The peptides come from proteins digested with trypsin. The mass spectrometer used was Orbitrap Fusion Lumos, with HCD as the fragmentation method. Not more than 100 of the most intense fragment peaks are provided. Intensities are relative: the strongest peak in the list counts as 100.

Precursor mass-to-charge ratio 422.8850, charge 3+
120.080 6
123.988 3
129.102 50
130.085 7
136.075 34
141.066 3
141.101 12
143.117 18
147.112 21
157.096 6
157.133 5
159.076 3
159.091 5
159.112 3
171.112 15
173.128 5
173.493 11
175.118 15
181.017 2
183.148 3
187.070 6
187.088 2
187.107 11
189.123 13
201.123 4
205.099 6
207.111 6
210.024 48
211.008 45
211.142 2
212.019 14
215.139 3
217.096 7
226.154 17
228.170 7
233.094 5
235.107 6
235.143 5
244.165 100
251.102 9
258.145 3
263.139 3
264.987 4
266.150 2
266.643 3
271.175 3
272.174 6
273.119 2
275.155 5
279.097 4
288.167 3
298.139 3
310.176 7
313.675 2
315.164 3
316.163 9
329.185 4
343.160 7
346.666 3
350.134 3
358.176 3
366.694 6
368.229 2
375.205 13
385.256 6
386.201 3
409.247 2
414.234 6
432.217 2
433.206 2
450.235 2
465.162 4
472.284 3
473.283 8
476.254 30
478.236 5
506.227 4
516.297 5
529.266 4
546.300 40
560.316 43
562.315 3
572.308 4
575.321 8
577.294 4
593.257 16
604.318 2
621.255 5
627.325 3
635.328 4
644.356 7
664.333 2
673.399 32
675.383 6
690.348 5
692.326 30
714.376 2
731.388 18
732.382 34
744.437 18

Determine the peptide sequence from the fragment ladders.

Precursor m/z 422.8850, charge 3+, neutral mass 1265.633 Da.

From the C-terminus, the y series, with water plus one proton (19.018) as its origin:
y1 147.112: +128.094 = K
y2 244.165: +97.053 = P
y3 375.205: +131.040 = M
y4 476.254: +101.049 = T
y5 575.321: +99.067 = V
y6 690.348: +115.027 = D
The gap from the last y ion to the whole peptide (MH+) is 576.29, which corresponds to an unresolved gap

The b series goes from the N-terminus, and its starting value is a proton (1.007):
b2 228.170: +227.163 = maybe K + V; order not shown
b(n) 414.234: +186.064 = maybe W, or A + D, or E + G; order not shown
b(n) 577.294: +163.060 = Y
b(n) 692.326: +115.032 = D

Putting the steps together: [227.163][186.064]YDVTMPK. This is not a full sequence.

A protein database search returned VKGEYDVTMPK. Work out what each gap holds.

VK weighs 227.163, for the gap of 227.163.
GE weighs 186.064, for the gap of 186.064.
Peptide mass: 1265.633 Da (calculated).

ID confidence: very high, 99%
Assignments: y1 = 147.112, y2 = 244.165, y3 = 375.205, y4 = 476.254, y5 = 575.321, y5++ = 288.167, y6 = 690.348, b2 = 228.170, b4 = 414.234, b5 = 577.294, b6 = 692.326, b6++ = 346.666, y1-H2O = 129.102, y1-NH3 = 130.085, y2-H2O = 226.154, y3-NH3 = 358.176, b2-NH3 = 211.142, a6 = 664.333, internal KGE = 315.164, internal GEY = 350.134, internal GEYD = 465.162, Y immonium = 136.075